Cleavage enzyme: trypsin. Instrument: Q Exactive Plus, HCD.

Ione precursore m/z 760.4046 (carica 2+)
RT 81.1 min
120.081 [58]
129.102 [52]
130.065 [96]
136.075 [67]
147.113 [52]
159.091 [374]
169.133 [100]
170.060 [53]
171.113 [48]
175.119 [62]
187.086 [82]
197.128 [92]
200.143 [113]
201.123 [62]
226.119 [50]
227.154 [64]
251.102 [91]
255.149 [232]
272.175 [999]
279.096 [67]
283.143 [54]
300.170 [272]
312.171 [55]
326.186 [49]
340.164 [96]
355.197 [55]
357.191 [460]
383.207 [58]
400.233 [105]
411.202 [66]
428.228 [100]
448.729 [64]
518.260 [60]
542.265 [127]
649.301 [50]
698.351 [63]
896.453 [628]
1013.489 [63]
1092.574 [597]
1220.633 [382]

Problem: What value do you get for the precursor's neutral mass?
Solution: Evaluating 2 × (m/z − 1.00728) gives 1518.795 Da.

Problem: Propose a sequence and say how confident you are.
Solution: WIGAPVPTGVYMTK
Posterior probability: 0.99

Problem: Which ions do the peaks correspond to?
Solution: 129.102 -> y1-H2O, 136.075 -> Y immonium, 147.113 -> y1, 159.091 -> W immonium, 169.133 -> internal PV-CO, 171.113 -> internal IG, 197.128 -> internal PV, 226.119 -> internal GAP, 272.175 -> a2, 300.170 -> b2, 355.197 -> internal VPTG, 357.191 -> b3, 400.233 -> a4, 428.228 -> b4, 448.729 -> y8(2+), 518.260 -> internal PTGVY, 542.265 -> y4, 649.301 -> internal PTGVYM, 698.351 -> y6, 896.453 -> y8, 1092.574 -> y10, 1220.633 -> y12

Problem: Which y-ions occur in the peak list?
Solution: y1, y4, y6, y8, y10 and y12.